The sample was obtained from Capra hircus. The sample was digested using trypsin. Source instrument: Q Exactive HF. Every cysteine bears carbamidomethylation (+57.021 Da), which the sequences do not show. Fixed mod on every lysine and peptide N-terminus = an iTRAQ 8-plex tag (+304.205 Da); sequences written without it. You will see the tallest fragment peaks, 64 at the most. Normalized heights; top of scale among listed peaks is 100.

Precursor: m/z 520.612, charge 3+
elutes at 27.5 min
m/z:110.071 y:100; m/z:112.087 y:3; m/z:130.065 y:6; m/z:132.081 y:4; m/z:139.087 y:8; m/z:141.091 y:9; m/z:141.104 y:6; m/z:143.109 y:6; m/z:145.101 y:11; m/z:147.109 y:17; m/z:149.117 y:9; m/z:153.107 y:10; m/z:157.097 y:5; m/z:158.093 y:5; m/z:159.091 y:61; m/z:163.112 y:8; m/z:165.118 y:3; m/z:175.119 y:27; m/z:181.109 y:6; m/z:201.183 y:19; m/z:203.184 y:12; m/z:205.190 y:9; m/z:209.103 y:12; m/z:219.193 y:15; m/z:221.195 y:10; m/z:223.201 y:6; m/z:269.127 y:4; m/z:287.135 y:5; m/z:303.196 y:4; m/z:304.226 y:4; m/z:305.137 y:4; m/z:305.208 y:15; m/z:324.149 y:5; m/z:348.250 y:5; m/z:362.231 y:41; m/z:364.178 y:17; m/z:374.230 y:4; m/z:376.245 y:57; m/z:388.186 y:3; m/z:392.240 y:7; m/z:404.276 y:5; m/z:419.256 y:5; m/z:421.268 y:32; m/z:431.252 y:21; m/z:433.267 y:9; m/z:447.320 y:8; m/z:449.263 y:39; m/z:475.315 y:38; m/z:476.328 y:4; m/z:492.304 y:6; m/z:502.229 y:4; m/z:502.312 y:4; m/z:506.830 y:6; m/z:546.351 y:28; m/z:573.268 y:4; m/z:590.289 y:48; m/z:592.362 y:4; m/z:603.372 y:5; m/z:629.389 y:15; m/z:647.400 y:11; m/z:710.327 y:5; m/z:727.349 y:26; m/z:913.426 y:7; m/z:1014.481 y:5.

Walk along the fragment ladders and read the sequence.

A precursor at m/z 520.612 with charge 3+ means a neutral mass of 1558.814 Da.

From the C-terminus, the y series, with water plus one proton (19.018) as its origin:
y1 175.119: +156.101 = R
y(n) 590.289: +415.170 = unidentified residues
y(n) 727.349: +137.060 = H
y(n) 913.426: +186.077 = W
y(n) 1014.481: +101.055 = T
From the last y ion up to MH+: 545.34 = a gap, perhaps L/I + Q, after taking off the terminal +304.21

b ions read from the N-terminal end; the starting point is a proton (1.007):
b1 376.245: +375.238 = A with the terminal +304.21
b2 475.315: +99.070 = V
b3 546.351: +71.036 = A
b4 647.400: +101.049 = T

Partial sequence: AVATWH<415.170>R.

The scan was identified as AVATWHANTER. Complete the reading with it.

ANTE weighs 415.170, for the gap of 415.170.
Calculated mass 1558.816 Da; observed 1558.814 Da.

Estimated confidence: near certain
Ion assignments:
110.071  Imm-H
112.087  Imm-R-NH3
158.093  y1-NH3+
159.091  Imm-W
175.119  y1+
181.109  HA-CO internal
209.103  HA internal
287.135  y2-NH3+
348.250  a1+
364.178  y6++
376.245  b1+
388.186  y3-NH3+
447.320  a2+
475.315  b2+
502.229  y4-NH3+
546.351  b3+
573.268  y5-NH3+
590.289  y5+
629.389  b4-H2O+
647.400  b4+
710.327  y6-NH3+
727.349  y6+
913.426  y7+
1014.481  y8+